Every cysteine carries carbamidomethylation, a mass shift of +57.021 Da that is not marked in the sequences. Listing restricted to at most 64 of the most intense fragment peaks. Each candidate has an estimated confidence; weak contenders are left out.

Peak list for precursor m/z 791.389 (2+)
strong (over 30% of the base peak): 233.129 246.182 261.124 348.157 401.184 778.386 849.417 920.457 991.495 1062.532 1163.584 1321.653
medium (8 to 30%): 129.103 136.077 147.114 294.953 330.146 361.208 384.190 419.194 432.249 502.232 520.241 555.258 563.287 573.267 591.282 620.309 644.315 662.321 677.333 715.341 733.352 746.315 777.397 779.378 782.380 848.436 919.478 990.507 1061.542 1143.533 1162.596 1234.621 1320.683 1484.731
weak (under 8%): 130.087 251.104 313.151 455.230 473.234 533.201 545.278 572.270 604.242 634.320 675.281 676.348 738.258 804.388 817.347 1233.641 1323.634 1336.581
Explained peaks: y1 = 147.114; y2 = 246.182; y3 = 361.208; y4 = 432.249; y5 = 563.287; y6 = 620.309; y7 = 677.333; y8 = 778.386; y9 = 849.417; y10 = 920.457; y11 = 991.495; y12 = 1062.532; y13 = 1163.584; y14 = 1234.621; y15 = 1321.653; y16 = 1484.731; b2 = 261.124; b3 = 348.157; b4 = 419.194; b5 = 520.241; b6 = 591.282; b7 = 662.321; b8 = 733.352; b9 = 804.388; b15 = 1336.581; y1-18 = 129.103; y1-17 = 130.087; b3-18 = 330.146; b4-18 = 401.184; b5-18 = 502.232; b6-18 = 573.267; b7-18 = 644.315; b8-18 = 715.341; a2 = 233.129; a7 = 634.320; parent-18(2+) = 782.380; int(YS) = 251.104; imm Y = 136.077
Match: PYSATAAAATGGMAN(+0.98)VK
Probability correct: 99%
Molecular formula: C67H108N18O24S
Share of listed intensity explained: 80%
Bond coverage: 16 of 16
Protein match: DNA repair protein complementing XP-A cells (XPA, P23025)
Precursor neutral mass: 1580.763 Da

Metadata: Taxon: Homo sapiens. The proteins had been digested by trypsin. Fragment ions were generated by HCD.